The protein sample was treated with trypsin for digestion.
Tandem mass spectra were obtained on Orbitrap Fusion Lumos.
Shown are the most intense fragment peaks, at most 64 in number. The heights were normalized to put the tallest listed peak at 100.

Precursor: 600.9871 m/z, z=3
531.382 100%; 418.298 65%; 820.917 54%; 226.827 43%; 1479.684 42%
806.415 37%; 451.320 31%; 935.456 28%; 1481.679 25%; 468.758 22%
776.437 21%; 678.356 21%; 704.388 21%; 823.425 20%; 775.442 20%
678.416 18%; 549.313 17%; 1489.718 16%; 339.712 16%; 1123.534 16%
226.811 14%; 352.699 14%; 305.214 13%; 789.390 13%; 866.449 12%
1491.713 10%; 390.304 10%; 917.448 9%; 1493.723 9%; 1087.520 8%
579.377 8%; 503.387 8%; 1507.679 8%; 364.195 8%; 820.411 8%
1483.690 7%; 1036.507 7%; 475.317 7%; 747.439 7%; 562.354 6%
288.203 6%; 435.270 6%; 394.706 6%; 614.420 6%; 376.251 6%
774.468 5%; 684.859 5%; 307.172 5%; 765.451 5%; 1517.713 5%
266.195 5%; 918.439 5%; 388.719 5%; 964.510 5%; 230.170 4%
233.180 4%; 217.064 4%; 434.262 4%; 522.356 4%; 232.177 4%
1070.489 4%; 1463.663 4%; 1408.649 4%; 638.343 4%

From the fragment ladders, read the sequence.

The uncharged mass of the precursor at m/z 600.9871 (3+) is 1799.939 Da.

y series from the C-terminal end, starting value H2O + H+ (19.018):
y2 288.203: +269.185 = possibly L/I + R (order not shown)
y3 435.270: +147.067 = F
y4 549.313: +114.043 = N
y5 678.356: +129.043 = E
y6 806.415: +128.059 = Q
y7 935.456: +129.041 = E
y8 1036.507: +101.051 = T
y9 1123.534: +87.027 = S
From the final y ion to the full peptide (MH+): 677.41 = a stretch that the mass alone does not identify

b ions: N-terminus first, starting mass one proton (1.007):
b1 418.298: +417.291 = L/I with the terminal +304.21
b2 531.382: +113.084 = L/I
b3 678.416: +147.034 = M(+15.99)
b4 765.451: +87.035 = S

Putting the steps together: [TMTpro]-LLM[Oxidation]STEQENF{269.185}. This is not a full sequence. L = Leu or Ile.

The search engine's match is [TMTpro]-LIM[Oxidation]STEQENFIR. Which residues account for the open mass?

- IR: calculated 269.185, observed 269.185
Calculated mass 1799.941 Da; observed 1799.939 Da.

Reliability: near certain
Identified fragments:
| m/z | ion |
|---|---|
| 288.203 | y2 |
| 435.270 | y3 |
| 549.313 | y4 |
| 678.356 | y5 |
| 806.415 | y6 |
| 935.456 | y7 |
| 1036.507 | y8 |
| 1123.534 | y9 |
| 418.298 | b1 |
| 531.382 | b2 |
| 678.416 | b3 |
| 765.451 | b4 |
| 789.390 | y6-17 |
| 394.706 | y6-18^2 |
| 917.448 | y7-18 |
| 918.439 | y7-17 |
| 614.420 | b3-64 |
| 747.439 | b4-18 |
| 390.304 | a1 |
| 503.387 | a2 |
| 305.214 | intact tag |